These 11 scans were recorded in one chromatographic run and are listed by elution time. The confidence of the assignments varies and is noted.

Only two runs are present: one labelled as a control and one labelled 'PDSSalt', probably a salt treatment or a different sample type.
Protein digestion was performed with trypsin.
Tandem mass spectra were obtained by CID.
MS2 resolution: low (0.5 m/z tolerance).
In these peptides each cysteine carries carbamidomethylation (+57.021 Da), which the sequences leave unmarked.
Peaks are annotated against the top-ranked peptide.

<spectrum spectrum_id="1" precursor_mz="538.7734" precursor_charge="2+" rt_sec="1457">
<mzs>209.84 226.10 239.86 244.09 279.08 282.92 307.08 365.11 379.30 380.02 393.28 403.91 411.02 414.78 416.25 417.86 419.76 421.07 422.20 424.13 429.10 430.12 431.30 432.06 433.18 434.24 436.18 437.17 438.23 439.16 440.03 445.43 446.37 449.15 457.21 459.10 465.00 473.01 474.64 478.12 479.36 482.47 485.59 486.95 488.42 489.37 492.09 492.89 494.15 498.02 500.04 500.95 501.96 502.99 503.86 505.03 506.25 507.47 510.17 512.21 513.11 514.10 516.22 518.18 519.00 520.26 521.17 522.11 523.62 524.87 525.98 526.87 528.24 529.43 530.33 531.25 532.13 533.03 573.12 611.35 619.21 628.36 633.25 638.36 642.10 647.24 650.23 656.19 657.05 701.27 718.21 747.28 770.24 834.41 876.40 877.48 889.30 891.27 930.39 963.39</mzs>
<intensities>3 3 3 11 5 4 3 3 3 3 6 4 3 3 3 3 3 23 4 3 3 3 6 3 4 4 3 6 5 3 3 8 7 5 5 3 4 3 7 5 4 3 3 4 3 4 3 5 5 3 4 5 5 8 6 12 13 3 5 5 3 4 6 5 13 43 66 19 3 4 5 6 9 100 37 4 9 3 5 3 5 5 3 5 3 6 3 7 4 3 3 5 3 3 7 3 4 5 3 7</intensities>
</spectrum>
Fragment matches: 307.08: y2, 421.07: y3, 520.26: y4, 619.21: y5, 747.28: y6, 876.40: y7, 963.39: y8, 930.39: b8, 638.36: b6-H2O, 529.43: prec-H2O 2+, 422.20: y3 M+1, 877.48: y7 M+1
ID: ISEQVVNCK
Posterior probability: 0.99
Theoretical neutral mass: 1075.5332 Da

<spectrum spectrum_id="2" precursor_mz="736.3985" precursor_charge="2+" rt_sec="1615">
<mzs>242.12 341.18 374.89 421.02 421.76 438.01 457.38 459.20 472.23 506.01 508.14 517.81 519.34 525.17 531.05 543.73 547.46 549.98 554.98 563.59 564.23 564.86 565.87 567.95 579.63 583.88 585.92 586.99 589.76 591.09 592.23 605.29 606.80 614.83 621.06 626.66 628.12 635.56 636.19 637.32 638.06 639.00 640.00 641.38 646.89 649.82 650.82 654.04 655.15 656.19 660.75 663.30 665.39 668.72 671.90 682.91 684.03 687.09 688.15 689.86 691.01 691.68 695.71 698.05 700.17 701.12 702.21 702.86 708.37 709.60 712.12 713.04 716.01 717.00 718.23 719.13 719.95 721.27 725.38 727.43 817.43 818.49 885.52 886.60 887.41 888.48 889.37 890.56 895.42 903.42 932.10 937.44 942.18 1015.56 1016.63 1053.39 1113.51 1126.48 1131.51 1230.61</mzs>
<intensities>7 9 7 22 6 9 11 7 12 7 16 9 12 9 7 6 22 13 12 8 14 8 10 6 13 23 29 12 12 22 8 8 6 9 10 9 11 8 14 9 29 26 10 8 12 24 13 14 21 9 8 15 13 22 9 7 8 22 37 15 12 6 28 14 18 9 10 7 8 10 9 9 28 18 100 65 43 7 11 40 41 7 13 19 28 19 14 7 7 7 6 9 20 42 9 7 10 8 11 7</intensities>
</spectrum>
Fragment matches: 341.18: y3, 817.43: y8, 1015.56: y10, 1230.61: y12, 242.12: b2, 655.15: b6, 1131.51: b11, 605.29: y6-H2O, 1126.48: y11-NH3, 1113.51: b11-H2O, 508.14: y5-H2O or y10 2+, 727.43: prec-H2O 2+, 656.19: b6 M+1, 818.49: y8 M+1, 1016.63: y10 M+1
ID: LQSQPTPPPGQPPK
Posterior probability: 0.90
Theoretical neutral mass: 1470.7831 Da

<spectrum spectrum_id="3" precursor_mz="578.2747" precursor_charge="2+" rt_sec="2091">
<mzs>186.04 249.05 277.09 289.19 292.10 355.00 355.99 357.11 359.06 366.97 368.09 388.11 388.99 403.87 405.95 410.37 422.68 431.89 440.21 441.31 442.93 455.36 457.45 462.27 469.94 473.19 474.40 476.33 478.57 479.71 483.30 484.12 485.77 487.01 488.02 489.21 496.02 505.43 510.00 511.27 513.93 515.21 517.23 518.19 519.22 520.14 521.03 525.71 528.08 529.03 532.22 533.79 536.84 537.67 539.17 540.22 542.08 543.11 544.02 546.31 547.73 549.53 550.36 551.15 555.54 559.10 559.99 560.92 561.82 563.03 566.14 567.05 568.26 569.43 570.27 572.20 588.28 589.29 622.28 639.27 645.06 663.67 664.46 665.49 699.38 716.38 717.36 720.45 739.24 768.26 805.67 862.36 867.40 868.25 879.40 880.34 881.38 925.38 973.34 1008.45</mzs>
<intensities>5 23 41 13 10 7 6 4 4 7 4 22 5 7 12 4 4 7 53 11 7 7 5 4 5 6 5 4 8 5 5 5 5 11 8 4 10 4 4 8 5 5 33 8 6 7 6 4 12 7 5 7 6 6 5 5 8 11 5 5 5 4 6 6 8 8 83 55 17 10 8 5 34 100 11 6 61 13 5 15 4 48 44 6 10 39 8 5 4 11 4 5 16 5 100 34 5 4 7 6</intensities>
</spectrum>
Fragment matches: 289.19: y2, 388.11: y3, 517.23: y4, 588.28: y5, 716.38: y6, 879.40: y7, 1008.45: y8, 277.09: b2, 440.21: b3, 568.26: b4, 639.27: b5, 768.26: b6, 867.40: b7, 699.38: y6-NH3, 862.36: y7-NH3, 622.28: b5-NH3, 249.05: a2, 569.43: prec-H2O 2+, 388.99: y3 M+1, 441.31: b3 M+1, 518.19: y4 M+1, 589.29: y5 M+1, 717.36: y6 M+1, 868.25: b7 M+1, 880.34: y7 M+1
ID: FEYQAEVNR
Posterior probability: 0.99
Theoretical neutral mass: 1154.5356 Da

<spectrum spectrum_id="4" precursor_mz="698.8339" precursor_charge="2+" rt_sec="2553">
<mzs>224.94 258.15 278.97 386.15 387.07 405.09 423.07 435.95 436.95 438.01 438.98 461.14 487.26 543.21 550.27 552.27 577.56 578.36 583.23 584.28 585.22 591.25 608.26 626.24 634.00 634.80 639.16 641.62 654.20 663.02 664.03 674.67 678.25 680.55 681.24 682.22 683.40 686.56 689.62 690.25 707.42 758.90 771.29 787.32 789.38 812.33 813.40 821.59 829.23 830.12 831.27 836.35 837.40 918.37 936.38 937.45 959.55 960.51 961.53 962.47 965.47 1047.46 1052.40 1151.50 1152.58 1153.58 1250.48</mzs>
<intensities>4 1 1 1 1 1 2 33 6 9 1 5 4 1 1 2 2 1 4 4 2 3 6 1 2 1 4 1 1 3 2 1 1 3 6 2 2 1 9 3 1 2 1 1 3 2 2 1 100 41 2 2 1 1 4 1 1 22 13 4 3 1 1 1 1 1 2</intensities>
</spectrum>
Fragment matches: 461.14: y4, 608.26: y5, 836.35: y7, 965.47: y8, 690.25: b7, 789.38: b8, 936.38: b9, 591.25: y5-NH3, 689.62: prec-H2O 2+, 937.45: b9 M+1
ID: GADTSEEVFSQVK
Posterior probability: 0.90
Theoretical neutral mass: 1395.6518 Da

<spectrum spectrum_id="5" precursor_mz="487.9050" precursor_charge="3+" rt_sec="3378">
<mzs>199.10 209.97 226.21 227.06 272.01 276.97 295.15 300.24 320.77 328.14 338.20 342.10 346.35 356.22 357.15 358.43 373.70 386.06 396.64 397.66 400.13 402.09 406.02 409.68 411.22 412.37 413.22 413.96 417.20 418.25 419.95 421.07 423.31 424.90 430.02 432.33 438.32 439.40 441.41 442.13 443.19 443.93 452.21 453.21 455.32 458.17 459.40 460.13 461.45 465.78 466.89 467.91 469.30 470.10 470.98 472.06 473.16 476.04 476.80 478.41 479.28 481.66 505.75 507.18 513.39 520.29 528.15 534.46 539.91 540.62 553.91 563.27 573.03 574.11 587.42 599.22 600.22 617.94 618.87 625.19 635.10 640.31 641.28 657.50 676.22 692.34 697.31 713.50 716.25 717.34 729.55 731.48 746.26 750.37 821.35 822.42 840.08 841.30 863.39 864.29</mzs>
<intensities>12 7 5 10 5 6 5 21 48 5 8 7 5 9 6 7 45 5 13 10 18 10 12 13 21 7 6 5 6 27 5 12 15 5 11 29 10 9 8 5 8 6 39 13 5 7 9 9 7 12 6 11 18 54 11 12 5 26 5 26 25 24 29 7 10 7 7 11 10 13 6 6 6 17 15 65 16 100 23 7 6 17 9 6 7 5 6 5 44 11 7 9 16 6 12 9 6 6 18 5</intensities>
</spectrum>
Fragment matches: 338.20: y2, 452.21: y3, 599.22: y4, 300.24: y4 2+, 746.26: y5, 373.70: y5 2+, 438.32: y6 2+, 458.17: b4, 716.25: b6, 863.39: b7, 432.33: b7 2+, 505.75: b8 2+, 423.31: b7-H2O 2+, 453.21: y3 M+1, 600.22: y4 M+1, 717.34: b6 M+1, 864.29: b7 M+1
ID: KDITEEFFNYR
Posterior probability: 0.99
Theoretical neutral mass: 1460.6936 Da

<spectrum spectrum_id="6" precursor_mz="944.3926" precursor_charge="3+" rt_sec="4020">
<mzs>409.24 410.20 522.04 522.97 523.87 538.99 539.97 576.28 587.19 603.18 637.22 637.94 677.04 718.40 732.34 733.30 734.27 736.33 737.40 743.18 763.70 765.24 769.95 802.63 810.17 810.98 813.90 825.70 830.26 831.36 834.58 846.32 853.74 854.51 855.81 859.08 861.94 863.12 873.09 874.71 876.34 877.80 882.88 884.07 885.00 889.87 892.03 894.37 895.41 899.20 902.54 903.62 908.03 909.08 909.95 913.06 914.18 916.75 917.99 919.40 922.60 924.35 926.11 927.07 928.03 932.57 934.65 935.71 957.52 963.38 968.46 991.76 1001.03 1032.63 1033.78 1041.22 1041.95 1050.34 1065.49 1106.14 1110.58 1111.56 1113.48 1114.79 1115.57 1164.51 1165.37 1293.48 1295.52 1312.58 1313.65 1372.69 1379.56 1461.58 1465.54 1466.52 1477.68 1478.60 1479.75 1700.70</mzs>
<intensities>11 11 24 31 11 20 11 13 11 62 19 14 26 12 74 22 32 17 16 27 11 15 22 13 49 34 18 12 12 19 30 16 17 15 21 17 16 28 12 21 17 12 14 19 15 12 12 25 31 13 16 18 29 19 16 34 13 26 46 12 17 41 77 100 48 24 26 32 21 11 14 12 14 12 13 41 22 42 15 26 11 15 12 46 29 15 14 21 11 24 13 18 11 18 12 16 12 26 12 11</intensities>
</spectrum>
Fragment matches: 603.18: y5, 732.34: y6, 831.36: y7, 1065.49: y9, 734.27: y13 2+, 769.95: y14 2+, 834.58: y15 2+, 1033.78: y19 2+, 765.24: b6, 894.37: b7, 1164.51: b10, 1293.48: b11, 1465.54: b13, 957.52: b17 2+, 1001.03: b18 2+, 1050.34: b19 2+, 1114.79: b20 2+, 876.34: b7-H2O, 1041.22: b19-H2O 2+, 884.07: y16 2+ or b16 2+, 1165.37: b10 M+1
ID: DLDEEYEGNVEATGEDFSVEPSDER
Posterior probability: 0.99
Theoretical neutral mass: 2830.1577 Da

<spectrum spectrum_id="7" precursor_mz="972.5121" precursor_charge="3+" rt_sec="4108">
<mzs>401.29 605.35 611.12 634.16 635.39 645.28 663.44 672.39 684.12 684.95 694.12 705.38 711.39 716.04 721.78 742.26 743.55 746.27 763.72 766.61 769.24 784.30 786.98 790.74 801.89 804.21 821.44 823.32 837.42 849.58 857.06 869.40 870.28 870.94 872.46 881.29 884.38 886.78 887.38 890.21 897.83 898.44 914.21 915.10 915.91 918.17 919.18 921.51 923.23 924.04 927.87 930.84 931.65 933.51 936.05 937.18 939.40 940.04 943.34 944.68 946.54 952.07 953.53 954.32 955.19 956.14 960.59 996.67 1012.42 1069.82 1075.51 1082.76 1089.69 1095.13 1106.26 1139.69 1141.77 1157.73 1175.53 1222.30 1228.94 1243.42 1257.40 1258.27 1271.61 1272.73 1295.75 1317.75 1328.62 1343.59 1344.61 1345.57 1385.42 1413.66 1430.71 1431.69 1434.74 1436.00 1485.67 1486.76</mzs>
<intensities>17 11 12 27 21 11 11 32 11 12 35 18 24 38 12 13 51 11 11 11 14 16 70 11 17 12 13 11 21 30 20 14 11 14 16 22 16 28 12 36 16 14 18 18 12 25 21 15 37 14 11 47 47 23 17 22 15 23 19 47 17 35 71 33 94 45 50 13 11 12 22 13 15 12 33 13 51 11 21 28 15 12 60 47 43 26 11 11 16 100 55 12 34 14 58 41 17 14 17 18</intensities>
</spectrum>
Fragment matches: 634.16: y6, 705.38: y7, 933.51: y9, 1175.53: y11, 1343.59: y13, 672.39: y13 2+, 1430.71: y14, 716.04: y14 2+, 914.21: y18 2+, 605.35: b5, 1089.69: b9, 694.12: b12 2+, 1485.67: b13, 743.55: b13 2+, 786.98: b14 2+, 870.94: b16 2+, 1106.26: b20 2+, 1141.77: b21 2+, 1328.62: b25 2+, 1385.42: b26 2+, 1344.61: y13 M+1, 1431.69: y14 M+1, 1486.76: b13 M+1
ID: SFIEKPNCIILAVSPANQDLATSDAIK
Posterior probability: 0.99
Theoretical neutral mass: 2914.5110 Da

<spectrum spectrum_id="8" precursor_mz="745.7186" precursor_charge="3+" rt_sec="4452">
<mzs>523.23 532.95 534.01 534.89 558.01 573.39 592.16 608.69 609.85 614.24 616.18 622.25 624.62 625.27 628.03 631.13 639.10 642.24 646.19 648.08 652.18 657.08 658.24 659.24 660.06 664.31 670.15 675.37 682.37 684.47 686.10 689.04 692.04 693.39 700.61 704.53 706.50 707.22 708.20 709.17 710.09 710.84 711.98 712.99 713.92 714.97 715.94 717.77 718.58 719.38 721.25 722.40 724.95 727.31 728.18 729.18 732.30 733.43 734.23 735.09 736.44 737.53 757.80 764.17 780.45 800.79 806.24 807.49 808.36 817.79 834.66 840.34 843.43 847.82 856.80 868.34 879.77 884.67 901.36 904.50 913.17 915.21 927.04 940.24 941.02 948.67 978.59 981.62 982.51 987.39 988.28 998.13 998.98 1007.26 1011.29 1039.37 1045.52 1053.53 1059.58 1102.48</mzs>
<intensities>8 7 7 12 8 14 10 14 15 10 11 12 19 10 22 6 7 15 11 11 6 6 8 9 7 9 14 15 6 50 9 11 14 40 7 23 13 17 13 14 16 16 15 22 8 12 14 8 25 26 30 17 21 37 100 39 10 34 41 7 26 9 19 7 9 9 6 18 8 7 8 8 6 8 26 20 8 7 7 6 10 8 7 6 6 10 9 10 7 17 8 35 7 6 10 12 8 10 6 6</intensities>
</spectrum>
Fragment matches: 523.23: y4, 622.25: y5, 721.25: y6, 868.34: y7, 981.62: y8, 800.79: y14 2+, 693.39: y18 3+, 592.16: b11 2+, 684.47: b13 2+, 757.80: b14 2+, 807.49: b15 2+, 987.39: b9 or b18 2+, 722.40: y6 M+1, 982.51: y8 M+1
ID: SATEMDRPVPVAIFVVNFDK
Posterior probability: 0.99
Theoretical neutral mass: 2234.1405 Da

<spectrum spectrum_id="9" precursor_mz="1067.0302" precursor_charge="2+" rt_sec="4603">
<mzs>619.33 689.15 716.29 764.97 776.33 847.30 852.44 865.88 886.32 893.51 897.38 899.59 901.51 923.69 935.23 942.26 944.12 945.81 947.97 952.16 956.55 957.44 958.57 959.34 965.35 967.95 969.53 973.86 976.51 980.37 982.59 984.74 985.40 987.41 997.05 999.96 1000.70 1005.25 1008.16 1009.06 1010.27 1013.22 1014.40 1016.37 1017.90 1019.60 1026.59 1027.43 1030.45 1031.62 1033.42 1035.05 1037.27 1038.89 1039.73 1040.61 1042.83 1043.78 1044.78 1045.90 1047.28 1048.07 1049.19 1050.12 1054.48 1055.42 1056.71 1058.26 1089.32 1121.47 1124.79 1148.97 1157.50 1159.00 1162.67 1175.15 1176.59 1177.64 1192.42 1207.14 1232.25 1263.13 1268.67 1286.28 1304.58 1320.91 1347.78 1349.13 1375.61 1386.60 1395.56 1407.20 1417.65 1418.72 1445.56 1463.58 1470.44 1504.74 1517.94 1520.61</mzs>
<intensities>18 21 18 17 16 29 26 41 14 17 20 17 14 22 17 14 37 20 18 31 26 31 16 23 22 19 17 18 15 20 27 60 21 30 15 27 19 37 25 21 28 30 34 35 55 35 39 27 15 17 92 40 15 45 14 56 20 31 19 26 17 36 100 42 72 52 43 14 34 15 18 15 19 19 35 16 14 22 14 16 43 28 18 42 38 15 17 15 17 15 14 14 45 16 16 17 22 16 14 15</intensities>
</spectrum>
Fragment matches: 776.33: y7, 847.30: y8, 976.51: y9, 1176.59: y11, 1304.58: y12, 1417.65: y13, 865.88: y16 2+, 716.29: b7, 957.44: b9, 1157.50: b11, 959.34: y9-NH3, 1268.67: b12-H2O, 1058.26: prec-H2O 2+, 958.57: b9 M+1, 1418.72: y13 M+1
ID: SSLDAEILQLSEANASLEDK
Posterior probability: 0.80
Not ruled out: SSLDAEILQSLEANASLEDK (confidence 0.10)

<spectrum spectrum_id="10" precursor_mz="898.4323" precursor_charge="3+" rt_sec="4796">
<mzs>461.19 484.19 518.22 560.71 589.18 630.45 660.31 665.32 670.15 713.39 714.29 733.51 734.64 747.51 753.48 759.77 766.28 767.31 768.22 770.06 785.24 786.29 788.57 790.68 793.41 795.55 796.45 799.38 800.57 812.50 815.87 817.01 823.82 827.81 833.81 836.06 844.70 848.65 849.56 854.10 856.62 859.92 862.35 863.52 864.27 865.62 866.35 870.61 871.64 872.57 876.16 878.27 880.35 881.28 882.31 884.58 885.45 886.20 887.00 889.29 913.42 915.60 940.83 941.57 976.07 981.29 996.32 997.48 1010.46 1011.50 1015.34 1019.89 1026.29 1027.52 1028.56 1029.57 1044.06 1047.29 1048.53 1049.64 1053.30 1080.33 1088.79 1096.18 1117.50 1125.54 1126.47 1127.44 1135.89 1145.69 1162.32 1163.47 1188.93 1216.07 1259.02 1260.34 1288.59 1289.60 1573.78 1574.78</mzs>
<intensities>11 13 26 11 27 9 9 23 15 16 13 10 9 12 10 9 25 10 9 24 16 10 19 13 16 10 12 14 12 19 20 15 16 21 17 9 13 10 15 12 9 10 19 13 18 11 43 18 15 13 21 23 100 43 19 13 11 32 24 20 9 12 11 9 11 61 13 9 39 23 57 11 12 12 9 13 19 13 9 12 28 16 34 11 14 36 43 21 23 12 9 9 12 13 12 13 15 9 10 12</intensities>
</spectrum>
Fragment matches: 461.19: y5, 518.22: y6, 589.18: y7, 660.31: y8, 876.16: y10, 766.28: y16 2+, 823.82: y17 2+, 1015.34: y21 2+, 665.32: b6, 1573.78: b15, 836.06: b16 2+, 1088.79: b21 2+, 1145.69: b23 2+, 1188.93: b24 2+, 1260.34: b26 2+, 1126.47: y24-H2O 2+, 1574.78: b15 M+1
ID: FLYPGSPGLDDPLSNPFSEAAGGSAAR
Posterior probability: 0.90
Theoretical neutral mass: 2692.2769 Da

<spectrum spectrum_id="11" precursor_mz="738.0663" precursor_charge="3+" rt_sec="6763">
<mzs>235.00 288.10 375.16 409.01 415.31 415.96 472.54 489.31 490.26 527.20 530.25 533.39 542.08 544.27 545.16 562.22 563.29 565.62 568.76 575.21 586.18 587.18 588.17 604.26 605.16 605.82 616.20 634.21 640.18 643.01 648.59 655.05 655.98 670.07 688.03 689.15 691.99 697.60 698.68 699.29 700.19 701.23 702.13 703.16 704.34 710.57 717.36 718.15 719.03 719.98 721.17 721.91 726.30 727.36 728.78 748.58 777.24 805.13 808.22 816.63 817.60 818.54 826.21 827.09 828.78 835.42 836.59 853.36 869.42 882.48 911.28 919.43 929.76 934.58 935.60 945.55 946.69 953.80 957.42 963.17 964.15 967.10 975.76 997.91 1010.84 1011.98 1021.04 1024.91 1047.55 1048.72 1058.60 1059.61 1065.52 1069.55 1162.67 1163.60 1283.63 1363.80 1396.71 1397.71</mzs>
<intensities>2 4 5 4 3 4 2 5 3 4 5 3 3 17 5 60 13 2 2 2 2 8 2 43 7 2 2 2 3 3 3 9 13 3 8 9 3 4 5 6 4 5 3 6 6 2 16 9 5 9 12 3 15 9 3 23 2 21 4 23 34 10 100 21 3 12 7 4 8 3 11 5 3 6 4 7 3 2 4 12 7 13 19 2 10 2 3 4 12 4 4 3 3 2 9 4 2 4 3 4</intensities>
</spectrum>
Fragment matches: 288.10: y2, 375.16: y3, 489.31: y4, 604.26: y5, 717.36: y6, 816.63: y7, 945.55: y8, 1058.60: y9, 826.21: y15 2+, 882.48: y16 2+, 911.28: y17 2+, 975.76: y18 2+, 562.22: b5, 869.42: b8, 1396.71: b13, 748.58: b14 2+, 805.13: b15 2+, 963.17: b18 2+, 719.98: y13-H2O 2+, 544.27: b5-H2O, 1010.84: b19-H2O 2+, 545.16: b5-H2O M+1, 563.29: b5 M+1, 605.16: y5 M+1, 946.69: y8 M+1, 1059.61: y9 M+1
ID: FDEGLPPILTALEVLDNSIR
Posterior probability: 0.99
Theoretical neutral mass: 2211.1787 Da